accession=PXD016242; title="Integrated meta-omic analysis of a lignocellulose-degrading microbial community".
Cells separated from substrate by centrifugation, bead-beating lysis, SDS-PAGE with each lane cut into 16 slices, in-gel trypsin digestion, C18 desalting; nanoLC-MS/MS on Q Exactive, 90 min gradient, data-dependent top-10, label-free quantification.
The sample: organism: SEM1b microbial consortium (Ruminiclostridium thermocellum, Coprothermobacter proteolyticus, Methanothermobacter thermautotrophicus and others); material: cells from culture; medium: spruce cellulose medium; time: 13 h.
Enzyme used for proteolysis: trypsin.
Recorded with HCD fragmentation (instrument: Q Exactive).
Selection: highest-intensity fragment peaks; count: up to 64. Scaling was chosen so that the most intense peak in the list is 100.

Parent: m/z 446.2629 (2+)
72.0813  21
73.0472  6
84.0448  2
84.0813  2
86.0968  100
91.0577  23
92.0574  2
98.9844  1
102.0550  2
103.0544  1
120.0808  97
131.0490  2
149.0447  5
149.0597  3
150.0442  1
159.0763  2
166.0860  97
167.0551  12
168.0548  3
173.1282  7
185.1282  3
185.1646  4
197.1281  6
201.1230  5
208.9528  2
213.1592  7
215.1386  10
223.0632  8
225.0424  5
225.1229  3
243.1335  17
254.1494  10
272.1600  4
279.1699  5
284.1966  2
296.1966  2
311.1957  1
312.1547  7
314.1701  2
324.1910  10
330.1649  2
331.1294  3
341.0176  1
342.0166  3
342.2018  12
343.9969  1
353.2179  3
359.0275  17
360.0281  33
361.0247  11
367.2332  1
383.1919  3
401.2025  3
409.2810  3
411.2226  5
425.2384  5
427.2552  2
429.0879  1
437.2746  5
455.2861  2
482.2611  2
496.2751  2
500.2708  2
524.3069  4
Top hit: ELVLASLF (confidence 95%)
Modified residues: none | Formula: C43H70N8O12 | Theoretical neutral mass: 890.5113 Da | Mass error: -0.1 ppm | Matched intensity: 68% | Bond coverage: 5 of 7 | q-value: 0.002 | Protein's organism: Acetivibrio thermocellus | Neutral mass: 890.511 Da | Termini: one end was not made by the enzyme | Order not fixed by the main ion series: E1-L2, A5-S6
Annotation: {"86.0968": "imm(L/I)", "166.0860": "y1", "120.0808": "imm(F)", "72.0813": "imm(V)", "243.1335": "b2", "342.2018": "b3", "215.1386": "a2", "324.1910": "b3-18", "254.1494": "int(LAS-18)", "213.1592": "int(LV)", "173.1282": "int(SL-28)", "437.2746": "b4-18", "201.1230": "int(SL)", "279.1699": "y2", "185.1646": "int(LV-28)", "272.1600": "int(LAS)", "185.1282": "int(LA)", "225.1229": "b2-18", "455.2861": "b4", "84.0448": "imm(E-18)", "284.1966": "int(VLA)", "102.0550": "a1", "159.0763": "int(AS)"}